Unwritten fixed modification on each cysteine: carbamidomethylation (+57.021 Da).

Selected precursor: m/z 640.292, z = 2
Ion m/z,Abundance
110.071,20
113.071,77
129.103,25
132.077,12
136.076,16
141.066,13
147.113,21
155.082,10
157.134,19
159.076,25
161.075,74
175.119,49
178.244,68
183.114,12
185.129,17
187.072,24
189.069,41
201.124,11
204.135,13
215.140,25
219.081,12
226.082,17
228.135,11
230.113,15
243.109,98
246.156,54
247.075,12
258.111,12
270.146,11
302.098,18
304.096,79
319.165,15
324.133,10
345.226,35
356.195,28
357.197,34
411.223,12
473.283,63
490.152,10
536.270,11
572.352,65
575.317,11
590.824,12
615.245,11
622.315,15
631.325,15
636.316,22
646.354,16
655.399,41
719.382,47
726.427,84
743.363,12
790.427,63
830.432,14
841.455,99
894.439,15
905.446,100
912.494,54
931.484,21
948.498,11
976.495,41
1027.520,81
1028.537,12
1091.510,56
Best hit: GMDADAM(+15.99)VQVAR
P(correct): 0.99
Modified residues: oxidation on M7 | Explained intensity: 55% | Bond coverage: 10 of 11 | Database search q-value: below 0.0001 | Source protein: Serine hydroxymethyltransferase (glyA, Q2RFW7) | Order taken from the database: G1-M2
Annotation: 175.119 y1 | 246.156 y2 | 345.226 y3 | 473.283 y4 | 572.352 y5 | 719.382 y6 | 790.427 y7 | 905.446 y8 | 976.495 y9 | 1091.510 y10 | 189.069 b2 | 304.096 b3 | 490.152 b5 | 726.427 y7-CH4SO | 841.455 y8-CH4SO | 912.494 y9-CH4SO | 1027.520 y10-CH4SO | 161.075 a2 | 258.111 int ADA | 302.098 int DAD

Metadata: The origin of the sample is Moorella thermoacetica ATCC 39073. Conditions of this sample: strain: ATCC 39073. Digestion protease: trypsin. Run on Orbitrap Fusion Lumos, fragmented with HCD.